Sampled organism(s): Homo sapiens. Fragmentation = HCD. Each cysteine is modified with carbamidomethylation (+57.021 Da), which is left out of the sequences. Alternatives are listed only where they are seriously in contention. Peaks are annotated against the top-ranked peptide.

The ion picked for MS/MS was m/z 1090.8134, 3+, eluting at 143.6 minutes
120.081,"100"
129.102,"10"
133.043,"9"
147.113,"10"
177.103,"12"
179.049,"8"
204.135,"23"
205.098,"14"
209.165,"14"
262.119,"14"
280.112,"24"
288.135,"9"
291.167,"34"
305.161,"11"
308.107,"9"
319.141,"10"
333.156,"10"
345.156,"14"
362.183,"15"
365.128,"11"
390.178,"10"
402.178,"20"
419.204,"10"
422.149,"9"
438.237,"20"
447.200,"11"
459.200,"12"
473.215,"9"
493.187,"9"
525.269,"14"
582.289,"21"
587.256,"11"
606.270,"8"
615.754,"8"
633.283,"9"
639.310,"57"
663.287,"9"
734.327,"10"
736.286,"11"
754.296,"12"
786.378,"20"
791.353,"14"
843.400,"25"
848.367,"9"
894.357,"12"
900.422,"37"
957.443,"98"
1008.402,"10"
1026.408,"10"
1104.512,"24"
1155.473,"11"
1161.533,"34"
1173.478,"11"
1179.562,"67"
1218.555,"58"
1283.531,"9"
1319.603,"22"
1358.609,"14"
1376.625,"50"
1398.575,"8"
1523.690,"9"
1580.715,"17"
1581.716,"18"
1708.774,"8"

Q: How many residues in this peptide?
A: Length: 38 residues.

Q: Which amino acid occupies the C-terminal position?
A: K, lysine.

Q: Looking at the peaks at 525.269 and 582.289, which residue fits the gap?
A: Gap 57.020: glycine (G), residue mass 57.021.

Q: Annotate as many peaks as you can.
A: {"y1": 147.11, "y2": 204.14, "y3": 291.17, "y4": 438.24, "y5": 525.27, "y6": 582.29, "y7": 639.31, "y8": 786.38, "y9": 843.40, "y10": 900.42, "y11": 957.44, "y12": 1104.51, "y13": 1161.53, "y14": 1218.56, "y15": 1319.60, "y16": 1376.63, "y17": 1523.69, "y18": 1580.72, "y20": 1708.77, "b2": 308.11, "b3": 365.13, "b4": 422.15, "b5": 493.19, "b8": 754.30, "b12": 1026.41, "b13": 1173.48, "y1-18": 129.10, "y16-18": 1358.61, "b8-18": 736.29, "b10-18": 894.36, "b12-18": 1008.40, "b13-18": 1155.47, "b15-18": 1283.53, "a1": 133.04, "a2": 280.11, "internal-FG-28": 177.10, "internal-FG": 205.10, "internal-FGG": 262.12, "internal-GGFG": 319.14, "internal-FGGA": 333.16, "imm(F)": 120.08, "y18 iso1": 1581.72}

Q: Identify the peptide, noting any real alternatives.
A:
#1 CFGGAGGFGTGGFGAGGFGAGFGTGGFGGGFGGSFSGK | 99%

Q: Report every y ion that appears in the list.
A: y1, y2, y3, y4, y5, y6, y7, y8, y9, y10, y11, y12, y13, y14, y15, y16, y17, y18 and y20.